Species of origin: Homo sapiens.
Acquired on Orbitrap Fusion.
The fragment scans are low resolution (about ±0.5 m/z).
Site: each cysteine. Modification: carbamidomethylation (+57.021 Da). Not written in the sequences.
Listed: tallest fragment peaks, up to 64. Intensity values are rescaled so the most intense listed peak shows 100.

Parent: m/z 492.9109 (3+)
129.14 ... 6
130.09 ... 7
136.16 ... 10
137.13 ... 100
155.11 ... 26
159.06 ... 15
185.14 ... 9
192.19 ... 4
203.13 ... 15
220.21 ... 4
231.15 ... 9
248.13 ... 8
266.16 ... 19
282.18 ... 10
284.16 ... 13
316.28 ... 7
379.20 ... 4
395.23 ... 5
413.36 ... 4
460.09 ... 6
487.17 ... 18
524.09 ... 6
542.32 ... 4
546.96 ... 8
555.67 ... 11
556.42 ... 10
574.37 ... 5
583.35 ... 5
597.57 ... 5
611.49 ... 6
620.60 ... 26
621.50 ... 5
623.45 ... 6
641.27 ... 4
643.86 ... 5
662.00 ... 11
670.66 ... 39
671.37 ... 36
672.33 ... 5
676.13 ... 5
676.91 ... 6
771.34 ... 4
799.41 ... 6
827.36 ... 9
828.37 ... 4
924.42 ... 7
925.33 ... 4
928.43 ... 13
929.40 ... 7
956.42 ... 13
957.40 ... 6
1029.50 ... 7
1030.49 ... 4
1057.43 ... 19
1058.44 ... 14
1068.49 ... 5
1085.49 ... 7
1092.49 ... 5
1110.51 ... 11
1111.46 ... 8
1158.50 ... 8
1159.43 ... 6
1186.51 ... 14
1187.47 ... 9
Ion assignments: {"155.11": "y1", "284.16": "y2", "413.36": "y3", "542.32": "y4", "671.37": "y5", "924.42": "y7", "1110.51": "y8", "555.67": "y8++", "620.60": "y9++", "670.66": "y10++", "597.57": "b9++", "137.13": "y1-H2O", "266.16": "y2-H2O", "1092.49": "y8-H2O", "220.21": "b2-H2O", "662.00": "b10++ or y10-H2O++", "487.17": "prec-H2O+++", "159.06": "imm(W)", "672.33": "y5 iso1", "925.33": "y7 iso1", "1111.46": "y8 iso1"}
Putative peptide: K[Label:13C(6)15N(2)]TEWSR[Label:13C(6)15N(4)]EEEEK[Label:13C(6)15N(2)]
Probability correct: 0.99
Chemical formula: C43[13C]18H95N9[15N]8O24
Theoretical neutral mass: 1475.7103 Da
Error: +0.4 ppm
Explained intensity: 53%
Bond coverage: 9 of 10
Observed mass: 1475.711 Da
Order not shown by the fragments: S5-R6